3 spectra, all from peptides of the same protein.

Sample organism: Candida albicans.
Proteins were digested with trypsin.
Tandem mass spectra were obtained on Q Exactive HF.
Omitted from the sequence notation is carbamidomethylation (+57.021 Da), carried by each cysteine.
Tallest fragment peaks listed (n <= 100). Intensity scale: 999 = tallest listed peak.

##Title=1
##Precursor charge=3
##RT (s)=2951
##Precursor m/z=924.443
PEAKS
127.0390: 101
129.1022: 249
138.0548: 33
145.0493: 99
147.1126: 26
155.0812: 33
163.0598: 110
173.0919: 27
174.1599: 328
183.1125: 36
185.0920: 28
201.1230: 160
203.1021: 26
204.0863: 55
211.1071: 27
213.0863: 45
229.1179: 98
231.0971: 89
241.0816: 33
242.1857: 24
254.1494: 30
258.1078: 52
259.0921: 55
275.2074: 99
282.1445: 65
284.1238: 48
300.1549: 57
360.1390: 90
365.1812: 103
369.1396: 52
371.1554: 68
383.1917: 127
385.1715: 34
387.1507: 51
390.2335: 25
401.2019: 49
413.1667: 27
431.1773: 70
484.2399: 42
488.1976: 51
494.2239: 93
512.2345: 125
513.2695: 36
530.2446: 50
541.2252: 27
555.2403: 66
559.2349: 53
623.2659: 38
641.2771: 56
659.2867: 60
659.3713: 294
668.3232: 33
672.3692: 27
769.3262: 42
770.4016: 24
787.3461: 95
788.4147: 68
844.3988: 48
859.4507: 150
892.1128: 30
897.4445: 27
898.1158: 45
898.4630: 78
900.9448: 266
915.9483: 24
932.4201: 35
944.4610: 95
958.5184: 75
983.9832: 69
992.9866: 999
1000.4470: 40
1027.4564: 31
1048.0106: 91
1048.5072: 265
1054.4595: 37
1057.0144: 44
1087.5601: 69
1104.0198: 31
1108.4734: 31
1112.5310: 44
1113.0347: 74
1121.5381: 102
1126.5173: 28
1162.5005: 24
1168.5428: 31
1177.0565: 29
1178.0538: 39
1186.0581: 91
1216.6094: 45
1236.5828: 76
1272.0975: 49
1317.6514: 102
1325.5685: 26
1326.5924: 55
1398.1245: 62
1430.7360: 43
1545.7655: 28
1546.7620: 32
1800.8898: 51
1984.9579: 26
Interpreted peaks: 147.1126 = y1, 275.2074 = y2, 390.2335 = y3, 659.3713 = y6, 788.4147 = y7, 859.4507 = y8, 958.5184 = y9, 1087.5601 = y10, 1216.6094 = y11, 1317.6514 = y12, 1430.7360 = y13, 1545.7655 = y14, 1800.8898 = y17, 900.9448 = y17²⁺, 944.4610 = y18²⁺, 1984.9579 = y19, 992.9866 = y19²⁺, 1057.0144 = y20²⁺, 1121.5381 = y21²⁺, 1186.0581 = y22²⁺, 1236.5828 = y23²⁺, 1272.0975 = y24²⁺, 229.1179 = b2, 300.1549 = b3, 401.2019 = b4, 530.2446 = b5, 659.2867 = b6, 787.3461 = b7, 129.1022 = y1-H2O, 770.4016 = y7-H2O, 983.9832 = y19-H2O²⁺, 1048.0106 = y20-H2O²⁺, 1048.5072 = y20-NH3²⁺, 1112.5310 = y21-H2O²⁺, 1113.0347 = y21-NH3²⁺, 1177.0565 = y22-H2O²⁺, 211.1071 = b2-H2O, 282.1445 = b3-H2O, 383.1917 = b4-H2O, 512.2345 = b5-H2O, 641.2771 = b6-H2O, 201.1230 = a2, 155.0812 = AT-H2O internal, 173.0919 = AT internal, 185.0920 = PS internal, 203.1021 = TE-CO internal, 213.0863 = TE-H2O internal, 231.0971 = TE internal, 241.0816 = EE-H2O internal, 258.1078 = EQ internal, 259.0921 = EE internal, 360.1390 = TEE internal, 369.1396 = EEQ-H2O internal, 371.1554 = PSAD internal, 385.1715 = PTAD internal, 387.1507 = EEQ internal, 431.1773 = ATEE internal, 484.2399 = PSADI internal, 488.1976 = TEEQ internal, 513.2695 = PTADK internal, 555.2403 = PSPSAD internal, 1546.7620 = y14 13C
Candidate: EVATEEQPSPSADITEEVAEPTADKK (99%)

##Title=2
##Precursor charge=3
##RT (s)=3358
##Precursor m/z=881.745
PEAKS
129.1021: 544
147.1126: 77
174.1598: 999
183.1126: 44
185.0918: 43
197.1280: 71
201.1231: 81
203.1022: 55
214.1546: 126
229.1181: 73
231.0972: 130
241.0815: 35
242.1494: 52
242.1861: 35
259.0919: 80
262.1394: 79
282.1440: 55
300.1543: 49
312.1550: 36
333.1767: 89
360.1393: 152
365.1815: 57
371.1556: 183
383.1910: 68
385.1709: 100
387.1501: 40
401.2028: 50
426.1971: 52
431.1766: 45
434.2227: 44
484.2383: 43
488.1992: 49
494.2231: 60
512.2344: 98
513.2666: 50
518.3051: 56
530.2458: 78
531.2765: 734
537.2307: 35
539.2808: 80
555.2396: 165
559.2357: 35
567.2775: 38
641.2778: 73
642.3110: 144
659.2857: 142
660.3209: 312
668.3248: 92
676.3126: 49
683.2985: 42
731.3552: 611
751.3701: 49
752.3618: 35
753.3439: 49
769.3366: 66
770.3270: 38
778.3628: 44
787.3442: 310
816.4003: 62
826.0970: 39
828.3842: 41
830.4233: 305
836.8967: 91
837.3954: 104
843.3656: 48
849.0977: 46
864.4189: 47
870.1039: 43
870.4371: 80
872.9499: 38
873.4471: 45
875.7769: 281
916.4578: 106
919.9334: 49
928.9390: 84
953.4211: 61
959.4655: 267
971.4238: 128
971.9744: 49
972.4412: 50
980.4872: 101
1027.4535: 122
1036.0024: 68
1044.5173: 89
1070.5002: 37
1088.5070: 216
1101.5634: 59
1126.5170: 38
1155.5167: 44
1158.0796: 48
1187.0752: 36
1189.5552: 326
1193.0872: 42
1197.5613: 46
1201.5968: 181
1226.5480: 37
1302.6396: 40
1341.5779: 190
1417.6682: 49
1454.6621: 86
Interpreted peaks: 147.1126 = y1, 262.1394 = y2, 333.1767 = y3, 434.2227 = y4, 531.2765 = y5, 660.3209 = y6, 731.3552 = y7, 830.4233 = y8, 959.4655 = y9, 1088.5070 = y10, 1189.5552 = y11, 1302.6396 = y12, 1417.6682 = y13, 836.8967 = y16²⁺, 928.9390 = y18²⁺, 229.1181 = b2, 300.1543 = b3, 401.2028 = b4, 530.2458 = b5, 659.2857 = b6, 787.3442 = b7, 971.4238 = b9, 1155.5167 = b11, 1226.5480 = b12, 1341.5779 = b13, 1454.6621 = b14, 129.1021 = y1-H2O, 513.2666 = y5-H2O, 642.3110 = y6-H2O, 1070.5002 = y10-H2O, 828.3842 = y16-NH3²⁺, 919.9334 = y18-H2O²⁺, 282.1440 = b3-H2O, 383.1910 = b4-H2O, 512.2344 = b5-H2O, 641.2778 = b6-H2O, 769.3366 = b7-H2O, 953.4211 = b9-H2O, 201.1231 = a2, 185.0918 = PS internal, 203.1022 = TE-CO internal, 231.0972 = TE internal, 241.0815 = EE-H2O internal, 259.0919 = EE internal, 360.1393 = TEE internal, 371.1556 = PSAD internal, 385.1709 = PTAD internal, 387.1501 = EEQ internal, 431.1766 = ATEE internal, 484.2383 = PSADI internal, 488.1992 = TEEQ internal, 555.2396 = PSPSAD internal, 837.3954 = y16²⁺ 13C
Candidate: EVATEEQPSPSADITEEVAEPTADK (99%)

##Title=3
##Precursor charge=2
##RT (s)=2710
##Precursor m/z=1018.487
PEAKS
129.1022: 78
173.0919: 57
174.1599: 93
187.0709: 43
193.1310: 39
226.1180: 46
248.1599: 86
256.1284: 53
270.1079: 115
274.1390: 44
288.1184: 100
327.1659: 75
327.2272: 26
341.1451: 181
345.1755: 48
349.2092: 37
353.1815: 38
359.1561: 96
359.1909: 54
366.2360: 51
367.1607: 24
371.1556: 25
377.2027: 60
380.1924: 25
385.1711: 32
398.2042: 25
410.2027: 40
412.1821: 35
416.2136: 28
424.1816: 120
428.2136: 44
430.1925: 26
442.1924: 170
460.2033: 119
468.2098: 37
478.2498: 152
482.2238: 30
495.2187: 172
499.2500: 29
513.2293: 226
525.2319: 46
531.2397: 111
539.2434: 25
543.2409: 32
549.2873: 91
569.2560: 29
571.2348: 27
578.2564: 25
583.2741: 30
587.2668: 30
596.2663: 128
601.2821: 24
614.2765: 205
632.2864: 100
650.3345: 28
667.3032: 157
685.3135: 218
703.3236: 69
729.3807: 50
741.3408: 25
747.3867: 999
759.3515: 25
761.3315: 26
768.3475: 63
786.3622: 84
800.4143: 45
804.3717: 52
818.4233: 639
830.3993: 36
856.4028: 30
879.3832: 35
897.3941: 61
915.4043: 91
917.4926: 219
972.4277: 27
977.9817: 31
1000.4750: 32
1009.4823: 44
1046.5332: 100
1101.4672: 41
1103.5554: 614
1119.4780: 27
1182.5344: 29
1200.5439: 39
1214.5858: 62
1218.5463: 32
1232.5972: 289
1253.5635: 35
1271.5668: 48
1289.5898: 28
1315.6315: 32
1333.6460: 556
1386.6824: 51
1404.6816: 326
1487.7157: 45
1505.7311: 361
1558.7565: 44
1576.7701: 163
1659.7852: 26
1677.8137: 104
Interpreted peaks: 248.1599 = y2, 377.2027 = y3, 478.2498 = y4, 549.2873 = y5, 650.3345 = y6, 747.3867 = y7, 818.4233 = y8, 917.4926 = y9, 1046.5332 = y10, 1103.5554 = y11, 1232.5972 = y12, 1333.6460 = y13, 1404.6816 = y14, 1505.7311 = y15, 1576.7701 = y16, 1677.8137 = y17, 187.0709 = b2, 288.1184 = b3, 359.1561 = b4, 460.2033 = b5, 531.2397 = b6, 632.2864 = b7, 703.3236 = b8, 804.3717 = b9, 1119.4780 = b12, 1218.5463 = b13, 1289.5898 = b14, 129.1022 = y1-H2O, 359.1909 = y3-H2O, 729.3807 = y7-H2O, 800.4143 = y8-H2O, 1214.5858 = y12-H2O, 1315.6315 = y13-H2O, 1386.6824 = y14-H2O, 1558.7565 = y16-H2O, 830.3993 = y17-H2O²⁺, 270.1079 = b3-H2O, 341.1451 = b4-H2O, 442.1924 = b5-H2O, 513.2293 = b6-H2O, 614.2765 = b7-H2O, 685.3135 = b8-H2O, 786.3622 = b9-H2O, 915.4043 = b10-H2O, 972.4277 = b11-H2O, 1101.4672 = b12-H2O, 1200.5439 = b13-H2O, 1271.5668 = b14-H2O, 1009.4823 = p-H2O²⁺, 173.0919 = AT internal, 256.1284 = TAT-H2O internal, 274.1390 = TAT internal, 345.1755 = ATAT internal, 601.2821 = PTATET internal
Candidate: DATATATATEGEVAPTATETK (99%)

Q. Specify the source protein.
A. Uncharacterized protein (CAALFM_C602330WA, A0A1D8PPV6).

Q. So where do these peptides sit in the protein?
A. DATATATATEGEVAPTATETK (62-82), EVATEEQPSPSADITEEVAEPTADK (106-130), EVATEEQPSPSADITEEVAEPTADKK (106-131).

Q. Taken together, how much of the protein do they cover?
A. 47 of 186 residues covered (25%).